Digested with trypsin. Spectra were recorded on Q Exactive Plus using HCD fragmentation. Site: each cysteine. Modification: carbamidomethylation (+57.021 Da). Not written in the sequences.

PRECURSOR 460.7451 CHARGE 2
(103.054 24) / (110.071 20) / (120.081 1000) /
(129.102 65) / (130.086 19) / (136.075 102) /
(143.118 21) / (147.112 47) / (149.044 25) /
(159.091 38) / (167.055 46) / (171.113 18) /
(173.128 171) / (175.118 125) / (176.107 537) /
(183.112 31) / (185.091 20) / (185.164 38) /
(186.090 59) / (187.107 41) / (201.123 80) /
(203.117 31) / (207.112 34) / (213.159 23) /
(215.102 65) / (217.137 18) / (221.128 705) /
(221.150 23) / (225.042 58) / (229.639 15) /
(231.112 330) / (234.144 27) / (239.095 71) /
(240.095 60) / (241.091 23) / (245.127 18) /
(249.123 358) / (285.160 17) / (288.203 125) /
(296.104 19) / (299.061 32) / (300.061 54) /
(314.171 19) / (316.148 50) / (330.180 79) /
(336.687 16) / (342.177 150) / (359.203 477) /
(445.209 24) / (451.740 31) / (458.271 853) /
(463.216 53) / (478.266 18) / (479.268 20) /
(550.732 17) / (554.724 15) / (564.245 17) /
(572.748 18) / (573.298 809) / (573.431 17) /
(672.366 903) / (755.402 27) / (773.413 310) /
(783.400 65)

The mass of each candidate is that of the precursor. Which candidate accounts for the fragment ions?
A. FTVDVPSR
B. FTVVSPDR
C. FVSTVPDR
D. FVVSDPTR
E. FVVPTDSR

A, namely FTVDVPSR. Looking at matched b and y ions, we get 10 for A, 6 for B, 2 for C, 2 for D and 2 for E.

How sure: 99%
Fragment annotation:
  175.118 y1 +R
  359.203 y3 +PS
  458.271 y4 +V
  229.639 y4++
  573.298 y5 +D
  672.366 y6 +V
  336.687 y6++
  773.413 y7 +T
  249.123 b2 +FT
  463.216 b4 +VD
  245.127 y2-NH3
  342.177 y3-NH3
  755.402 y7-H2O
  231.112 b2-H2O
  330.180 b3-H2O
  445.209 b4-H2O
  221.128 a2
  451.740 parent-H2O++
  173.128 internal-TV-CO
  183.112 internal-TV-H2O
  185.091 internal-PS
  187.107 internal-VD-CO
  201.123 internal-TV
  215.102 internal-VD
  314.171 internal-VDV
  316.148 internal-TVD
  120.081 F immonium